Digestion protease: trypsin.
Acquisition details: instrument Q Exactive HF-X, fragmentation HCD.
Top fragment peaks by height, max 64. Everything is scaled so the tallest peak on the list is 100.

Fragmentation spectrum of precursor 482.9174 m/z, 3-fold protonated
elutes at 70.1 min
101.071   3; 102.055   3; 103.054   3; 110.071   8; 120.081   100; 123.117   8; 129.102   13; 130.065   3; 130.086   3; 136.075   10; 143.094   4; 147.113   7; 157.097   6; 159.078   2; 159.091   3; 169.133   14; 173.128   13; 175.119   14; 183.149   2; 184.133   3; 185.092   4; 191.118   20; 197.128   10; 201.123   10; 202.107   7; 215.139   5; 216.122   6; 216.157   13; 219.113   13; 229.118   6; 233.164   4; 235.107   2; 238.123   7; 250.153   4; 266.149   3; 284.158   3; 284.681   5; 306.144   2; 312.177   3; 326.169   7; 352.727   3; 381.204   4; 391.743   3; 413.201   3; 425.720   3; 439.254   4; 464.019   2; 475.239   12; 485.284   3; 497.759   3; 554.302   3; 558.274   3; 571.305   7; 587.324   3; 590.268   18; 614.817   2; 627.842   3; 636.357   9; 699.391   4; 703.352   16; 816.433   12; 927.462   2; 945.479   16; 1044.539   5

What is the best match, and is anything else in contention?
FASPVELIDYHR [99%]

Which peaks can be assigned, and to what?
y1 = 175.119; y2 = 312.177; y3 = 475.239; y3²⁺ = 238.123; y4 = 590.268; y5 = 703.352; y6 = 816.433; y7 = 945.479; y8 = 1044.539; y9²⁺ = 571.305; y9³⁺ = 381.204; y10²⁺ = 614.817; b2 = 219.113; b3 = 306.144; y7-H2O = 927.462; a2 = 191.118; SP-CO internal = 157.097; AS internal = 159.078; PV-CO internal = 169.133; SP internal = 185.092; PV internal = 197.128; VE-CO internal = 201.123; VE internal = 229.118; SPV-H2O internal = 266.149; SPV internal = 284.158; PVE internal = 326.169; SPVE internal = 413.201; PVEL internal = 439.254; imm E = 102.055; imm H = 110.071; imm F = 120.081; imm Y = 136.075